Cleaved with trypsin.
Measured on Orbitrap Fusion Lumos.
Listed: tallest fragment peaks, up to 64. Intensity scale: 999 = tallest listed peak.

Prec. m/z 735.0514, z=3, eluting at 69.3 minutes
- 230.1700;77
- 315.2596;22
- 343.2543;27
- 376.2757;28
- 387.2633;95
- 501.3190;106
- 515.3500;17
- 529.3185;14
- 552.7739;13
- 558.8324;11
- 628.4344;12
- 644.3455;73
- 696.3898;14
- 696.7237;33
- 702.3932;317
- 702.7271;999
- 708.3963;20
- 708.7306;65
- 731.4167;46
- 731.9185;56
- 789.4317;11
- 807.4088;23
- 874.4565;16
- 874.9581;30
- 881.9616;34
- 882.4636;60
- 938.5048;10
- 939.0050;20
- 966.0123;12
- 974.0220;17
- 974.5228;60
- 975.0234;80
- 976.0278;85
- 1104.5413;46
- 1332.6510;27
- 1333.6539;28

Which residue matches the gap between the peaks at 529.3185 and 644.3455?
The spacing of 115.0270 matches aspartate (D), whose residue mass is 115.0269.

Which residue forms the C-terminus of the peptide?
Lysine, i.e. K.

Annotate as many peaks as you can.
* 376.2757 = y1
* 387.2633 = y4 2+
* 501.3190 = y6 2+
* 558.8324 = y7 2+
* 343.2543 = b1
* 529.3185 = b3
* 644.3455 = b4
* 807.4088 = b5
* 515.3500 = y2-NH3
* 628.4344 = y3-NH3
* 731.4167 = y10-H3PO4 2+
* 881.9616 = y13-H3PO4 2+
* 1104.5413 = b8-H3PO4
* 1332.6510 = b10-H3PO4
* 315.2596 = a1
* 702.3932 = prec-H3PO4 3+
* 230.1700 = cleaved tag
* 731.9185 = y10-H3PO4 2+ isotope
* 882.4636 = y13-H3PO4 2+ isotope
* 1333.6539 = b10-H3PO4 isotope

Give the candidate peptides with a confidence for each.
(+229.16)-IGEDYIS(+79.97)DLDQLRK(+229.16)
Match probability: 0.99
Could also be: none

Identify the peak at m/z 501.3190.
m/z 501.3190: y6 2+, the last 6 residues (LDQLRK), charge 2+.

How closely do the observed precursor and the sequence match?
m/z calculated: 735.0519. Resulting error: -0.7 ppm.

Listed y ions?
y1, y4, y6 and y7.

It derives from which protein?
Glycogen phosphorylase, muscle form (Pygm, Q9WUB3), residues 508 to 521.